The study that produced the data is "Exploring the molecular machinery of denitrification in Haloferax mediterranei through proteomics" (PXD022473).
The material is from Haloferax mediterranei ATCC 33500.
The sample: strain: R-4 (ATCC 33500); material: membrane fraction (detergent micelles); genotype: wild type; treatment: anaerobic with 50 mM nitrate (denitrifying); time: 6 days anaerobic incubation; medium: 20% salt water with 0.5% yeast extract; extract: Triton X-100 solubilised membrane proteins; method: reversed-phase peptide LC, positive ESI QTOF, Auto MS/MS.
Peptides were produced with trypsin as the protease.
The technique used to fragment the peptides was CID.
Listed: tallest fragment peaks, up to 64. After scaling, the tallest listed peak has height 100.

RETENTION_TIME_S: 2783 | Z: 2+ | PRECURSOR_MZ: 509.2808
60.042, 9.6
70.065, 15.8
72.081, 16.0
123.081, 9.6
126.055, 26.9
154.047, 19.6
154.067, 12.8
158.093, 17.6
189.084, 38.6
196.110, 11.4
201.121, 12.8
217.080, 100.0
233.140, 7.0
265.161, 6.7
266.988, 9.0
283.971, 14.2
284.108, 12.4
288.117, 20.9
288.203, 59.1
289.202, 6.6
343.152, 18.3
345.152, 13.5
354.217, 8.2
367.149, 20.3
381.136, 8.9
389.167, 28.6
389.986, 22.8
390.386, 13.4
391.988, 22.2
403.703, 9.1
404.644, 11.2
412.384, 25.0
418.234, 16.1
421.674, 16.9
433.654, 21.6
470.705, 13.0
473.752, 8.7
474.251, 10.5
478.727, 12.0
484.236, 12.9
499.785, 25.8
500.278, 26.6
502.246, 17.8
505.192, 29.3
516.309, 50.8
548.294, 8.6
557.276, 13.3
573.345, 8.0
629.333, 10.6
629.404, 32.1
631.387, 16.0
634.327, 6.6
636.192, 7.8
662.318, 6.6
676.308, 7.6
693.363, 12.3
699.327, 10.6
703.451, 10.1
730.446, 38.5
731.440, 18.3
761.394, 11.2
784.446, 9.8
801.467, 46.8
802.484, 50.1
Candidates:
- SEATLVEIR (prob. 98%)
Monoisotopic mass: 1016.5502 Da
Precursor mass error: -3.1 ppm
Share of listed intensity explained: 39%
Bonds covered: 5 of 8
Taxon: Haloferax mediterranei
Precursor neutral mass: 1016.547 Da
Specificity: one end was not made by the enzyme
Order not fixed by the main ion series: S1-E2, V6-E7, I8-R9
Identified fragments: 72.08 -> immonium V | 158.09 -> y1-NH3 | 189.08 -> a2 | 217.08 -> b2 | 288.12 -> b3 | 288.20 -> y2 | 389.17 -> b4 | 474.25 -> a5 | 484.24 -> b5-H2O | 500.28 -> prec-H2O^2 | 502.25 -> b5 | 516.31 -> y4 | 629.40 -> y5 | 730.45 -> y6 | 784.45 -> y7-NH3